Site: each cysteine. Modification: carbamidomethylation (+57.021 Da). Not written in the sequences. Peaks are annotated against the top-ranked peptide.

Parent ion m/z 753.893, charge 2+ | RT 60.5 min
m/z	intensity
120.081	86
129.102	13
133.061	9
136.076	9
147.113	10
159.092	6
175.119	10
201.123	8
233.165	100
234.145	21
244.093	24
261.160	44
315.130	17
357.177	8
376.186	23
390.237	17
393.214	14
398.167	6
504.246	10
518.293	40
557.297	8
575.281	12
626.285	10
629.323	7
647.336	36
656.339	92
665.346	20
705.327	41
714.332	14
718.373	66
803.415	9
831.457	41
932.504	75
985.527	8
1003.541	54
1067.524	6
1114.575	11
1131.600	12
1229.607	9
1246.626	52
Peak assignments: {"147.113": "y1 +K", "234.145": "y2 +S", "390.237": "y4 +GV", "518.293": "y6 +GA", "647.336": "y7 +E", "718.373": "y8 +A", "831.457": "y9 +L", "932.504": "y10 +T", "1003.541": "y11 +A", "1131.600": "y12 +Q", "1246.626": "y13 +D", "261.160": "b2 +FL", "376.186": "b3 +D", "504.246": "b4 +Q", "575.281": "b5 +A", "129.102": "y1-18", "629.323": "y7-18", "985.527": "y11-18", "1114.575": "y12-17", "557.297": "y12-18^2+", "1229.607": "y13-17", "233.165": "a2", "244.093": "internal DQ", "315.130": "internal DQA", "357.177": "internal LDQ", "120.081": "immonium F"}
Sequence: FLDQATLAEGAGVSK, probability 99%
Modifications: none | Monoisotopic mass: 1505.7726 Da | Matched intensity: 76% | Bonds covered: 11 of 14 | Protein match: ATP phosphoribosyltransferase regulatory subunit (F7D13_14285, A0ABX6EME6) | Position in protein: 244-258 | Order not shown by the fragments: F1-L2, G10-A11, G12-V13

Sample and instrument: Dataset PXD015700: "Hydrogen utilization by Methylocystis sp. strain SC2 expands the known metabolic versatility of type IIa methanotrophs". The origin of the sample is Methylocystis hydrogenophila. The enzyme used for digestion was trypsin. The mass spectrometer used for acquisition was Q Exactive.